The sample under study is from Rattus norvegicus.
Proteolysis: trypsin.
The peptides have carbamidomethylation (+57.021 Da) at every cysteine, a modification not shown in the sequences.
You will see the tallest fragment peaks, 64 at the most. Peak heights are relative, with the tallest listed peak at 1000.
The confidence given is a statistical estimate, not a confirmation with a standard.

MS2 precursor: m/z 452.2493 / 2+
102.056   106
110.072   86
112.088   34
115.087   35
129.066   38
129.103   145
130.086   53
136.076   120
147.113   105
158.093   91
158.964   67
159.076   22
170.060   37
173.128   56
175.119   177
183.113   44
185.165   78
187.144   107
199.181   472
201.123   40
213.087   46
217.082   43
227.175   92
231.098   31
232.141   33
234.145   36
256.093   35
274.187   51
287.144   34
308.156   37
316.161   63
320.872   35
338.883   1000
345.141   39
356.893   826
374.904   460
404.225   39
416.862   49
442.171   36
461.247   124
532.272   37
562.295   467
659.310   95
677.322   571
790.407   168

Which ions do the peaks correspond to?
112.088 = immonium R-NH3, 158.093 = y1-NH3, 175.119 = y1, 199.181 = a2, 227.175 = b2, 232.141 = y2, 316.161 = y3-NH3, 345.141 = internal-DTGA, 404.225 = y4, 461.247 = y5, 562.295 = y6, 659.310 = y7-H2O, 677.322 = y7, 790.407 = y8

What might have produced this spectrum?
- ILDTGATGR	very strong, 99%

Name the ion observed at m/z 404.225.
m/z 404.225 represents y4, namely the last 4 residues (ATGR), charge 1+.

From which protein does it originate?
Protein disulfide-isomerase A6 (Pdia6, Q63081), residues 305 to 313.

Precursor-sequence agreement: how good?
+2.1 ppm, based on a calculated m/z of 452.2483.

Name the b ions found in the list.
b2.